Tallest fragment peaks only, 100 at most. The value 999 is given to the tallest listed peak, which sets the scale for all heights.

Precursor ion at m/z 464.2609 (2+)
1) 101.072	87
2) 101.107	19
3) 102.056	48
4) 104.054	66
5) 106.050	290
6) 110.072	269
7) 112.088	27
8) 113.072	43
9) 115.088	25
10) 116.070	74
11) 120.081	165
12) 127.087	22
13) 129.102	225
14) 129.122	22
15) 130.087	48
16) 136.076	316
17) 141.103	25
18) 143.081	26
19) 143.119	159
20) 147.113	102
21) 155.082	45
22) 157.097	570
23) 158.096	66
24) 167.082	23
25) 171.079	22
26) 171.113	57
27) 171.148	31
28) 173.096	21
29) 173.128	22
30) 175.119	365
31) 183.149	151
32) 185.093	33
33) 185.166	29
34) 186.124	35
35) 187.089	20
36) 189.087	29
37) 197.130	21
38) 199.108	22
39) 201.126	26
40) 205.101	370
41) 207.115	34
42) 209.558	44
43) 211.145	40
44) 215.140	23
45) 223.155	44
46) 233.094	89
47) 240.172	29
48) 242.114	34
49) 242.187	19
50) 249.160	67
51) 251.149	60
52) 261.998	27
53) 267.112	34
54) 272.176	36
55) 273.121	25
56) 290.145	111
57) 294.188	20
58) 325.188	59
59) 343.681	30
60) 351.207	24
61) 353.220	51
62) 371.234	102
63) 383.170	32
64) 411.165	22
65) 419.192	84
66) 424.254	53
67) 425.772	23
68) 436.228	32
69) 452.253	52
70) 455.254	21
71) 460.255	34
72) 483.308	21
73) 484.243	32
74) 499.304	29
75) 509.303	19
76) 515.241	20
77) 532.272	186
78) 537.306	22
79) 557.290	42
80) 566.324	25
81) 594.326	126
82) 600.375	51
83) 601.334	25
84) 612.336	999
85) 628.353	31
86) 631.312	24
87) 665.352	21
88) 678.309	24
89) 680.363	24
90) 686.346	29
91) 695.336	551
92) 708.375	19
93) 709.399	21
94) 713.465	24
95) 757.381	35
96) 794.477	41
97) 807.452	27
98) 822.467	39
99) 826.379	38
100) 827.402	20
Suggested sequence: KLEPSGPIS (95%)
Elemental formula: C41H70N10O14; Monoisotopic mass: 926.5073 Da; Explained intensity: 25%; Bond coverage: 5 of 8; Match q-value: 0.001; Cleavage: one end was not made by the enzyme
Assigned peaks: {"101.107": "a1", "102.056": "imm(E)", "106.050": "y1", "201.126": "y2-H2O", "242.114": "int(PSG)", "242.187": "b2", "353.220": "b3-H2O", "371.234": "b3", "452.253": "int(PSGPI)", "455.254": "precursor-H2O 2+", "537.306": "b5-H2O", "557.290": "y6", "594.326": "b6-H2O", "612.336": "b6", "686.346": "y7", "709.399": "b7", "794.477": "a8", "822.467": "b8"}

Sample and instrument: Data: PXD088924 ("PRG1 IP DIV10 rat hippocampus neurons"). Material from Rattus norvegicus was analysed. The peptides come from proteins digested with trypsin. These spectra were measured on Q Exactive HF-X. Where isotope peaks gave a fragment's charge, it was converted to its singly charged m/z.